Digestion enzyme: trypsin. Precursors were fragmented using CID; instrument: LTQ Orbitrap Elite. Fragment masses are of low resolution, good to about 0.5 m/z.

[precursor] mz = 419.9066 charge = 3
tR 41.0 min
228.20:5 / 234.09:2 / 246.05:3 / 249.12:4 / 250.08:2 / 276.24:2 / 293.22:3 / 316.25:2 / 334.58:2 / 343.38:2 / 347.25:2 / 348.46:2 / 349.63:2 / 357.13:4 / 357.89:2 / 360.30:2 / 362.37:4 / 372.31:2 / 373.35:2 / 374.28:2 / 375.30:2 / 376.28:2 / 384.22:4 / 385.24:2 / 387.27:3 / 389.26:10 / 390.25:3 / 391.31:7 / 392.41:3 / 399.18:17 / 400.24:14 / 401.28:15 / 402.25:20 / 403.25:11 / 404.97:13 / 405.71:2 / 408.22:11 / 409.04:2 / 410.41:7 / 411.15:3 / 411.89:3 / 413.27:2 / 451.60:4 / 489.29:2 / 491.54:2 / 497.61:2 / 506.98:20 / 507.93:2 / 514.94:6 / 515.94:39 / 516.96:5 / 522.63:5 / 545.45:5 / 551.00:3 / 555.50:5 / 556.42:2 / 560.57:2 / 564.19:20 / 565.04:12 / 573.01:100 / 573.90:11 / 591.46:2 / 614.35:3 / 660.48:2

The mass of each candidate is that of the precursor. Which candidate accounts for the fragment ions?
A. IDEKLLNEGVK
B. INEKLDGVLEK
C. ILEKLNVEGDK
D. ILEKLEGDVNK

Answer: B

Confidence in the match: confident
Fragment annotation: y10 2+ (573.01), y9 2+ (515.94), y9-H2O 2+ (506.98), y3 (389.26), y5 (545.45), b2 (228.20), y3 isotope (390.25), y7 2+ (387.27)